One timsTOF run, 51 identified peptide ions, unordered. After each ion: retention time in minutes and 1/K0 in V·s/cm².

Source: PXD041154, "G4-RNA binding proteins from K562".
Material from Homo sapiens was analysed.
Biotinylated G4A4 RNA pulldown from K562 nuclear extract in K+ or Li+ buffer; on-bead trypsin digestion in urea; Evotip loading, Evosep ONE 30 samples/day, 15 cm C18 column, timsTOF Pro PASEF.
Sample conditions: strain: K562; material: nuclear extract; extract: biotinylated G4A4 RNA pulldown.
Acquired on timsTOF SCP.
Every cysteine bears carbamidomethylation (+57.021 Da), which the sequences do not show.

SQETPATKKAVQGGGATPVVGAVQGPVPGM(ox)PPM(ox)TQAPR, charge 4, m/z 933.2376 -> 1/K0 1.102, RT 18.6 min
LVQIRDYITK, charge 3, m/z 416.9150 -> 1/K0 0.745, RT 22.8 min
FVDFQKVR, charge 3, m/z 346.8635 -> 1/K0 0.708, RT 18.4 min
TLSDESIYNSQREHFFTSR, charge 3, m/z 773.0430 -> 1/K0 0.963, RT 23.9 min
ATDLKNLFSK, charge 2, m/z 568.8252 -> 1/K0 0.883, RT 23.6 min
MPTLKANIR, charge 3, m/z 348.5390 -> 1/K0 0.683, RT 16.8 min
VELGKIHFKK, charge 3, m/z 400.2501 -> 1/K0 0.727, RT 14.5 min
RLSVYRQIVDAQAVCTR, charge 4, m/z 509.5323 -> 1/K0 0.801, RT 21.7 min
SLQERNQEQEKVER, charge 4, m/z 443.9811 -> 1/K0 0.730, RT 7.9 min
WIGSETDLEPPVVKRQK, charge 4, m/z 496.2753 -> 1/K0 0.766, RT 22.5 min
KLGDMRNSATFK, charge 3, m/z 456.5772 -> 1/K0 0.736, RT 14.0 min
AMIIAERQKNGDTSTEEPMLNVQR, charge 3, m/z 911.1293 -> 1/K0 0.994, RT 20.7 min
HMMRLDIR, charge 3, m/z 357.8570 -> 1/K0 0.712, RT 16.2 min
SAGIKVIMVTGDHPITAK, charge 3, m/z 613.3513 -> 1/K0 0.919, RT 20.9 min
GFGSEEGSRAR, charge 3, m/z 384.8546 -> 1/K0 0.697, RT 8.6 min
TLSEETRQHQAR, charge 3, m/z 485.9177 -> 1/K0 0.755, RT 6.5 min
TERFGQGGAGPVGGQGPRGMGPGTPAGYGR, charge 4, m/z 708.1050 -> 1/K0 0.916, RT 18.1 min
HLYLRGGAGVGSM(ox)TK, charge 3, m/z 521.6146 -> 1/K0 0.819, RT 12.2 min
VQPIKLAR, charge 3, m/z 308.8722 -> 1/K0 0.683, RT 13.9 min
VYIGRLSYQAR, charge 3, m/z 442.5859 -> 1/K0 0.755, RT 19.3 min
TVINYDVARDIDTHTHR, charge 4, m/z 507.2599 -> 1/K0 0.731, RT 20.1 min
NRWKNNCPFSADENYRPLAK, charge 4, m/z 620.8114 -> 1/K0 0.883, RT 18.6 min
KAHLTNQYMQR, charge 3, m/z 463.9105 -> 1/K0 0.747, RT 10.2 min
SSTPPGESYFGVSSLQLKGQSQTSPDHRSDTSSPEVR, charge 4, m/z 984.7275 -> 1/K0 1.034, RT 23.5 min
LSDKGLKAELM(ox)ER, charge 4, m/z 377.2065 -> 1/K0 0.730, RT 16.7 min
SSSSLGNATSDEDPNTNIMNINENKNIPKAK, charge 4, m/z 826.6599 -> 1/K0 0.984, RT 21.1 min
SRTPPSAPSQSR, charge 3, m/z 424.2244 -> 1/K0 0.690, RT 6.9 min
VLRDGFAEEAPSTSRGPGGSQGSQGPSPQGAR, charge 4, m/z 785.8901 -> 1/K0 0.988, RT 16.1 min
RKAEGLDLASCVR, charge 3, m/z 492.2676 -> 1/K0 0.782, RT 16.5 min
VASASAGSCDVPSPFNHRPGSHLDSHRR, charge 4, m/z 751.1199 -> 1/K0 0.867, RT 14.0 min
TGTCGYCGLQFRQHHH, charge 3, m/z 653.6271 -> 1/K0 0.862, RT 13.5 min
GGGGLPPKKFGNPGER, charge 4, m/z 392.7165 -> 1/K0 0.774, RT 11.0 min
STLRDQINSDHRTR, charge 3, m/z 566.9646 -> 1/K0 0.812, RT 9.8 min
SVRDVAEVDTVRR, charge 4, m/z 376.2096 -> 1/K0 0.715, RT 13.2 min
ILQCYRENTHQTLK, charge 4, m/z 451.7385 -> 1/K0 0.758, RT 12.8 min
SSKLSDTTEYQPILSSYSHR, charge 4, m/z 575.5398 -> 1/K0 0.837, RT 22.7 min
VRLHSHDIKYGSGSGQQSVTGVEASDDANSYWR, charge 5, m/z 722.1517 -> 1/K0 1.000, RT 19.5 min
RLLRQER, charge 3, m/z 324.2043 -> 1/K0 0.658, RT 5.6 min
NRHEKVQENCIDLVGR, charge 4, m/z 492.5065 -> 1/K0 0.778, RT 13.8 min
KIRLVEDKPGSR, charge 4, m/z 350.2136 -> 1/K0 0.713, RT 8.9 min
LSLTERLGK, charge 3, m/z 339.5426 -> 1/K0 0.661, RT 18.1 min
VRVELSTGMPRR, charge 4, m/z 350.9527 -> 1/K0 0.709, RT 15.5 min
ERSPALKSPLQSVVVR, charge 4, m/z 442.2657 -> 1/K0 0.766, RT 20.5 min
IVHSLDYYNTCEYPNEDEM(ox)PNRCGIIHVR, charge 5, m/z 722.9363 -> 1/K0 0.918, RT 22.8 min
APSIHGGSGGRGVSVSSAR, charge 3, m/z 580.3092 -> 1/K0 0.843, RT 10.6 min
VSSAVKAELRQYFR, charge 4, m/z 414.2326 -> 1/K0 0.741, RT 23.8 min
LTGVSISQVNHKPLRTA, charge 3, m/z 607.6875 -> 1/K0 0.847, RT 16.8 min
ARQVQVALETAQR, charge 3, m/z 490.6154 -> 1/K0 0.772, RT 15.5 min
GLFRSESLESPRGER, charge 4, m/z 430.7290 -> 1/K0 0.766, RT 17.0 min
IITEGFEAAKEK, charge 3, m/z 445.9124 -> 1/K0 0.769, RT 16.8 min
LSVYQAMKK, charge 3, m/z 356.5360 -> 1/K0 0.661, RT 16.4 min